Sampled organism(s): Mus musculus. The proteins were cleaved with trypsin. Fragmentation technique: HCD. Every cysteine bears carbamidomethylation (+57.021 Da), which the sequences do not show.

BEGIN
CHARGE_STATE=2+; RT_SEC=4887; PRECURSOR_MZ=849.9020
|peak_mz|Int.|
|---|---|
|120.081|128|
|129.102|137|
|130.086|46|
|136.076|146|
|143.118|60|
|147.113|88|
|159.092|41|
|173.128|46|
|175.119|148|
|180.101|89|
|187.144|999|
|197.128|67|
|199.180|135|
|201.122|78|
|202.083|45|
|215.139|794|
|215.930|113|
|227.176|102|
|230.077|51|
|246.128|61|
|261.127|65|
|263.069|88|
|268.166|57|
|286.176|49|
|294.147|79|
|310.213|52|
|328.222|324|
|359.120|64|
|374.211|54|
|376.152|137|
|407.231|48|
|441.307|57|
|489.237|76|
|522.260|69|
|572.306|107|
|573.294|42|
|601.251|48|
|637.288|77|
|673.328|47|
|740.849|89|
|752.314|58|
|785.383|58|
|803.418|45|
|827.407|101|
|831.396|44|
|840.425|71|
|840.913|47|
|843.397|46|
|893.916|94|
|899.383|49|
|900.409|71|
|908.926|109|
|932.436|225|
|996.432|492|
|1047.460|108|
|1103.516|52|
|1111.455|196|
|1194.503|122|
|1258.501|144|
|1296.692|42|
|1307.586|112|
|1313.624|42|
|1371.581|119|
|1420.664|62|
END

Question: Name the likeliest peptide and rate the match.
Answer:
1) TIILM(ox)DPFDDDLM(ox)K	secure

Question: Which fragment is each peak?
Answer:
ion	m/z
a2	187.144
b2	215.139
y8	996.432
b3	328.222
y8-CH4SO	932.436
y9	1111.455
y10	1258.501
internal LM(ox)D	376.152
y1-H2O	129.102
internal II-CO	199.180
imm(F)	120.081
y10-CH4SO	1194.503
y11	1371.581
y11-CH4SO	1307.586
y9-CH4SO	1047.460
internal II	227.176
internal M(ox)D	263.069
y1	147.113
y2	294.147
y5	637.288
internal ILM(ox)D	489.237
y4	522.260
b2-H2O	197.128
internal LM(ox)	261.127
y12-CH4SO	1420.664
y6	752.314
b4	441.307
internal ILM(ox)	374.211
b3-H2O	310.213
y7	899.383
y3	407.231
y1-NH3	130.086